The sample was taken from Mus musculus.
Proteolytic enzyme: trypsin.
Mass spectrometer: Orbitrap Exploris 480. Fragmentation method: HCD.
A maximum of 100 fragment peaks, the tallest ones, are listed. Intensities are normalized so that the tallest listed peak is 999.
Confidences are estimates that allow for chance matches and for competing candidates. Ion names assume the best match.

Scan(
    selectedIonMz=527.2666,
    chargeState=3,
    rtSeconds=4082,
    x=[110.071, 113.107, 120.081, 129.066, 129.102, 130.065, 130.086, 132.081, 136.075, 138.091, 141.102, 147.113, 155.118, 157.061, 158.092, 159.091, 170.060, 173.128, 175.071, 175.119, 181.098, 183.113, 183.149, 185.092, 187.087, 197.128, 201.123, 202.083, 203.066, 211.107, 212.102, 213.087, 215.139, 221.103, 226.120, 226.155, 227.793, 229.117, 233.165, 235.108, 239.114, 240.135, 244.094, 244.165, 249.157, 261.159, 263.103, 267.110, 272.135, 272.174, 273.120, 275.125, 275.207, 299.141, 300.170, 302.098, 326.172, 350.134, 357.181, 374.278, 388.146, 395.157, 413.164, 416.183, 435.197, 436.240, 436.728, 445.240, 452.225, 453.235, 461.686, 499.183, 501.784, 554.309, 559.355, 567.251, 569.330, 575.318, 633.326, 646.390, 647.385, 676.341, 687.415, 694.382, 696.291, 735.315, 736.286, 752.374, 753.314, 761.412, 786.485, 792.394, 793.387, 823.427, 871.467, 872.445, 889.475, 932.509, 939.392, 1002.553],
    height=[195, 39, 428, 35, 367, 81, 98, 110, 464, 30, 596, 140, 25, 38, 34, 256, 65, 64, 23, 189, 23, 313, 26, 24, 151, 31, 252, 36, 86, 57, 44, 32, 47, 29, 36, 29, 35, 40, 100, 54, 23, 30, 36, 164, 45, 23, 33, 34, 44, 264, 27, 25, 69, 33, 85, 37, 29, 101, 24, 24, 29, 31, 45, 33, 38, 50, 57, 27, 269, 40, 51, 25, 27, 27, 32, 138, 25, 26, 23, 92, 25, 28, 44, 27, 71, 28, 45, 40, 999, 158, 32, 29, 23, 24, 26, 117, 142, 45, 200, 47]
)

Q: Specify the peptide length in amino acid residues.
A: 14 residues long.

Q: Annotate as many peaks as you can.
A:
ion	m/z
y1 +K	147.113
y2 +K	275.207
y3 +V	374.278
y5 +GQ	559.355
y6 +S	646.390
y7 +D	761.412
y8 +Q	889.475
y8^2	445.240
y9 +I	1002.553
y9^2	501.784
y10^2 +F	575.318
y12^2 +SD	676.341
b2 +EV	229.117
y1-H2O	129.102
y1-NH3	130.086
y8-H2O	871.467
y8-NH3	872.445
y8-H2O^2	436.240
y8-NH3^2	436.728
b2-H2O	211.107
b4-H2O	413.164
a2	201.123
int(SGQ)	273.120
int(SDF)	350.134
int(QDSG)	388.146
imm F	120.081

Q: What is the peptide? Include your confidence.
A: EVSDFIQDSGQVKK
Reliability: probable, 90%
Alternatives: -
Probable co-eluting peptide: LWGEDYNR (2+, m/z 526.74): y1 175.119, b2 300.170, y3 452.225, y4 567.251, y5 696.291, y6 753.314, y7 939.392